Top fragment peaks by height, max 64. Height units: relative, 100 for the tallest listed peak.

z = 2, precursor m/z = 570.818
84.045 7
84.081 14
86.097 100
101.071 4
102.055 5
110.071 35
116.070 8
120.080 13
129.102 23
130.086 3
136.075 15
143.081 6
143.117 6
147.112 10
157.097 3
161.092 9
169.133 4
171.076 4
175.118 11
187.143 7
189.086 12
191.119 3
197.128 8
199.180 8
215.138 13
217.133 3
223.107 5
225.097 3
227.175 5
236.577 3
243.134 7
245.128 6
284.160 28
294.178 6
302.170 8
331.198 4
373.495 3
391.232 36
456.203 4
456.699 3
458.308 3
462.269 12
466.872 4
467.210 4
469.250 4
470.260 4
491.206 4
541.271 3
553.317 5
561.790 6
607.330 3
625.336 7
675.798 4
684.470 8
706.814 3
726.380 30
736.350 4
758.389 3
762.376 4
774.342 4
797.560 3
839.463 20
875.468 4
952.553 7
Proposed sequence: STLLTYAPFK
Estimated confidence: 99%
Other candidates: nothing close
Monoisotopic mass: 1139.6227 Da; Cleavages seen: 8 of 9; Organism: Bacillus atrophaeus; Neutral mass: 1139.621 Da; Order not fixed by the main ion series: S1-T2
Assignments: Imm-K-NH3 at 84.08; Imm-L/I at 86.10; Imm-F at 120.08; y1-H2O at 129.10; y1-NH3 at 130.09; Imm-Y at 136.08; y1 at 147.11; a2 at 161.09; b2-H2O at 171.08; TL-CO internal at 187.14; b2 at 189.09; TL-H2O internal at 197.13; LL-CO internal at 199.18; TL internal at 215.14; PF-CO internal at 217.13; LL internal at 227.18; PF internal at 245.13; b3-H2O at 284.16; y2 at 294.18; b3 at 302.17; y3 at 391.23; y4 at 462.27; y5 at 625.34; y6 at 726.38; y7 at 839.46; y8 at 952.55

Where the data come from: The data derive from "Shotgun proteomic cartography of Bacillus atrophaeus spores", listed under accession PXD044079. Taxon: Bacillus atrophaeus ATCC 9372. Sample details: strain: ATCC 9372; material: spores; extract: SDS-PAGE single band, trypsin digest. The digestion used trypsin. These spectra were measured on Q Exactive HF.